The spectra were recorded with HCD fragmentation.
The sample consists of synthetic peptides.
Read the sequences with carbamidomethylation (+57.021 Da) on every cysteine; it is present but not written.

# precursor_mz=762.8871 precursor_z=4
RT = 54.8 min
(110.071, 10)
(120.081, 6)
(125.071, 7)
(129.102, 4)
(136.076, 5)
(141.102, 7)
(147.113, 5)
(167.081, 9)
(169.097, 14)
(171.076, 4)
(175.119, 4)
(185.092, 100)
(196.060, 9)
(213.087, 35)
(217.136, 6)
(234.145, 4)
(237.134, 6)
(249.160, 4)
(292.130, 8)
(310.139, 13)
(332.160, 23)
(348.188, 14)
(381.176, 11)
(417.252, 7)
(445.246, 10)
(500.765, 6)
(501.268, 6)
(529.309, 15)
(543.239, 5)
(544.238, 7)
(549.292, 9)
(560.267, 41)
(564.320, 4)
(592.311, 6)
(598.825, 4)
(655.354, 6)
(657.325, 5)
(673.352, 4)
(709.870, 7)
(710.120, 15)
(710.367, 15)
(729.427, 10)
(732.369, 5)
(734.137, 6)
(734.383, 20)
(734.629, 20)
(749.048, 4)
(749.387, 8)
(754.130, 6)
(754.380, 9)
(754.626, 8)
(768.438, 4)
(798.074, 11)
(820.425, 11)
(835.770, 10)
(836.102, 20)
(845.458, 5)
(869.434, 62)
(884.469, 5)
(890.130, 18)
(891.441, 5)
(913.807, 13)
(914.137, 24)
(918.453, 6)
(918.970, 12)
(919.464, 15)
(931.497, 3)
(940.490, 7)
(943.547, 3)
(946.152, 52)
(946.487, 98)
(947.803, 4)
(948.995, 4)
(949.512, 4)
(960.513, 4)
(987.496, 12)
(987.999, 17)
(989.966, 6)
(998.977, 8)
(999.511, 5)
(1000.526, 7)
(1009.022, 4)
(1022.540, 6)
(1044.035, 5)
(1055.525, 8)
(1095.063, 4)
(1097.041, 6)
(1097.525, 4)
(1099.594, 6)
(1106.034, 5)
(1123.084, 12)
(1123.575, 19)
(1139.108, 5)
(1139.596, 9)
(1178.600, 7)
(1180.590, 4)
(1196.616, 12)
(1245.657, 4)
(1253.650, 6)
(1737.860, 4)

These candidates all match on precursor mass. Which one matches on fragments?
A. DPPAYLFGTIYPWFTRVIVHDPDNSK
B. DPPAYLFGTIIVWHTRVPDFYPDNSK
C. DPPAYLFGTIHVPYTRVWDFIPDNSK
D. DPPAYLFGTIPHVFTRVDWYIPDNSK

Choose C, DPPAYLFGTIHVPYTRVWDFIPDNSK. Count the b and y ions that match: 20 for A, 19 for B, 24 for C and 20 for D.

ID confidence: 0.99
Fragment assignments: 147.113 is y1 +K, 234.145 is y2 +S, 348.188 is y3 +N, 560.267 is y5 +PD, 673.352 is y6 +I, 820.425 is y7 +F, 1737.860 is y14, 869.434 is y14^2+, 918.970 is y15^2+ +V, 987.496 is y16^2+ +H, 1044.035 is y17^2+ +I, 1123.084 is y19^2+ +GT, 749.048 is y19^3+, 1196.616 is y20^2+ +F, 798.074 is y20^3+, 835.770 is y21^3+ +L, 890.130 is y22^3+ +Y, 913.807 is y23^3+ +A, 946.152 is y24^3+ +P, 709.870 is y24^4+, 213.087 is b2 +DP, 310.139 is b3 +P, 381.176 is b4 +A, 544.238 is b5 +Y, 657.325 is b6 +L, 129.102 is y1-18, 543.239 is y5-17, 292.130 is b3-18, 185.092 is a2, 141.102 is PA-28 internal, 169.097 is PA internal, 237.134 is HV internal, 332.160 is PAY internal, 445.246 is PAYL internal, 592.311 is PAYLF internal, 110.071 is immonium H, 120.081 is immonium F, 136.076 is immonium Y, 710.120 is y24^4+ 13C, 710.367 is y24^4+ 13C2, 749.387 is y19^3+ 13C, 836.102 is y21^3+ 13C, 914.137 is y23^3+ 13C, 919.464 is y15^2+ 13C, 946.487 is y24^3+ 13C, 987.999 is y16^2+ 13C